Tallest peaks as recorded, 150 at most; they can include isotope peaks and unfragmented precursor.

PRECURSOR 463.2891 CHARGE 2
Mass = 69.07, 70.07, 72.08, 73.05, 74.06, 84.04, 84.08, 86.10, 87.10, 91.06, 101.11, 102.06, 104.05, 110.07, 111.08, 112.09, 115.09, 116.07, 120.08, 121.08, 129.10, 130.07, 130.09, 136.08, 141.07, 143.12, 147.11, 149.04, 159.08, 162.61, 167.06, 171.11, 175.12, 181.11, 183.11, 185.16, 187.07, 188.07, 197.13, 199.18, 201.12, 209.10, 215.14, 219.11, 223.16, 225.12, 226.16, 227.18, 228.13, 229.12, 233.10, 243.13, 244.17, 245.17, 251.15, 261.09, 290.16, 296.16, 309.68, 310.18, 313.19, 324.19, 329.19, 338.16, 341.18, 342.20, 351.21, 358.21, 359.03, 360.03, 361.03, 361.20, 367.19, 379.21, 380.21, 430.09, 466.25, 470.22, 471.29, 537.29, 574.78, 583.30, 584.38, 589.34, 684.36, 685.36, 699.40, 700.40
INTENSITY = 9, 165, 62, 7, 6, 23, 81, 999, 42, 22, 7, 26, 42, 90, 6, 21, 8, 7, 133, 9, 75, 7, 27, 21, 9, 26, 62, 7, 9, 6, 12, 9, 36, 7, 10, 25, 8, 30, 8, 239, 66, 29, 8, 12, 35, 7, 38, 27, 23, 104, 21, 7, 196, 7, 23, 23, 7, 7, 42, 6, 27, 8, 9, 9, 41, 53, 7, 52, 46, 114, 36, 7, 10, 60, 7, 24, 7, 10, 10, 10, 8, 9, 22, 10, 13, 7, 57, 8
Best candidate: LIDLLNPK
How sure: weak
Close rivals: LIDILNPK (weak)
Measured neutral mass: 924.564 Da
Peak labels, taking the likeliest candidate:
70.07: imm P
84.08: imm K-NH3
86.10: imm L/I
87.10: imm L/I isotope
101.11: imm K
129.10: y1-H2O
130.09: y1-NH3
147.11: y1
199.18: a2
201.12: ID-CO internal
226.16: y2-H2O
227.18: b2
228.13: LN internal
229.12: ID internal
244.17: y2
245.17: y2 isotope
324.19: b3-H2O
341.18: y3-NH3
342.20: b3
358.21: y3
471.29: y4
584.38: y5
699.40: y6

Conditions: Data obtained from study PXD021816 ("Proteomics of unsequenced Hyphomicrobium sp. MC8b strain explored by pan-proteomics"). Species of origin: Hyphomicrobium sp. MC8b. Sample details: strain: MC8b; material: cells; medium: mineral minimal medium; time: exponential phase; genome: PRJEB40967. Proteins were digested with trypsin. Spectra were acquired on Q Exactive HF.